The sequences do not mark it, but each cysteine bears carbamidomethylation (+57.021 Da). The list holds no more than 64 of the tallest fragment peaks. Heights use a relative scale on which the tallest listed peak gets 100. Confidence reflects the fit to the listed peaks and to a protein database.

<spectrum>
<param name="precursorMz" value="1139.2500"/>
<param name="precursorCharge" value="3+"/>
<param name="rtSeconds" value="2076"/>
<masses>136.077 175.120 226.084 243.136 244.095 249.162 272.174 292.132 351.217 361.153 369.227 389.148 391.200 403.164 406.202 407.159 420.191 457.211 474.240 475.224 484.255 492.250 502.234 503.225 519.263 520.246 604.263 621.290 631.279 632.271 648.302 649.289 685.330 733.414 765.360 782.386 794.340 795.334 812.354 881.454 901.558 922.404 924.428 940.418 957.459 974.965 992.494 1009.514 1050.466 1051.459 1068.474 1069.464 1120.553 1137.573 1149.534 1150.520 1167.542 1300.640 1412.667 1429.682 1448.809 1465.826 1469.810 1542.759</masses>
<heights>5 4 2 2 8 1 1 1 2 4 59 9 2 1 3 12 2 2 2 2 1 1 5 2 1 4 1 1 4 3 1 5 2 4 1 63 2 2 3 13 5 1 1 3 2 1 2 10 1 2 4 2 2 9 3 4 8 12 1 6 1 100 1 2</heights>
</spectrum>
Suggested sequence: GDPRKVMTKDLVQ[Deamidated]LKYLEYQQVPNSDPPR, probability 50% / GDPRKVMTKDLVQLKYLEYQQVPNSDPPR with an M+1 precursor, probability 40%
The extra dalton could be deamidation or an isotope peak.
Taxon: Homo sapiens; Observed mass: 3414.728 Da
Fragment assignments, taking the likeliest candidate: 782.386 -> y7 | 369.227 -> y3 | 881.454 -> y8 | 1300.640 -> y11 | 1009.514 -> y9 | 1137.573 -> y10 | 1429.682 -> y12 | 136.077 -> imm. Y | 175.120 -> y1 | 406.202 -> YLE internal | 243.136 -> Q[Deamidated]L internal | 420.191 -> YQQ internal | 992.494 -> y9-17 | 685.330 -> y6 | 1542.759 -> y13 | 1120.553 -> y10-17 | 351.217 -> y3-18 | 272.174 -> y2 | 484.255 -> y4 | 519.263 -> YQQV internal | 292.132 -> YQ internal | 1412.667 -> y12-17 | 765.360 -> y7-17

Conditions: The sample originates from Homo sapiens. Fragmented by HCD.